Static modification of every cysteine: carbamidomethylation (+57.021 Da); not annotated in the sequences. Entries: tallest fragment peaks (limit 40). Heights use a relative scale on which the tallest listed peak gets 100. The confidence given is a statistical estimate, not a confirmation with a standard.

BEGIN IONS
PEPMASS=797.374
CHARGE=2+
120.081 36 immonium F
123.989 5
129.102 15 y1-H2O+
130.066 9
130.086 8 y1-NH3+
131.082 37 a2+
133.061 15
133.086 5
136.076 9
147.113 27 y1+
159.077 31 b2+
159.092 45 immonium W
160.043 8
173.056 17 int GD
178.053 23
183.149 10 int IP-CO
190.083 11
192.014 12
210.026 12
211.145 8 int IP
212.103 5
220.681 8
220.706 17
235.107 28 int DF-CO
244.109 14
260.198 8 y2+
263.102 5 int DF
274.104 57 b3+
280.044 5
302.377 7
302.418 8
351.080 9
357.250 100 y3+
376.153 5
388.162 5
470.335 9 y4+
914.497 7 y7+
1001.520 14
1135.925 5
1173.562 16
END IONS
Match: SADFGDSWEEIPLK
Estimated confidence: 0.99
Modified residues: none | Elemental formula: C72H104N16O25 | Monoisotopic mass: 1592.7359 Da | Matched intensity: 66% | Backbone bonds with an ion: 7 of 13 | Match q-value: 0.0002

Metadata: For digestion, trypsin was used. Spectrometer: Orbitrap Fusion. Peaks come from MaxQuant's processed lists, in which most multiply charged fragments are given as 1+.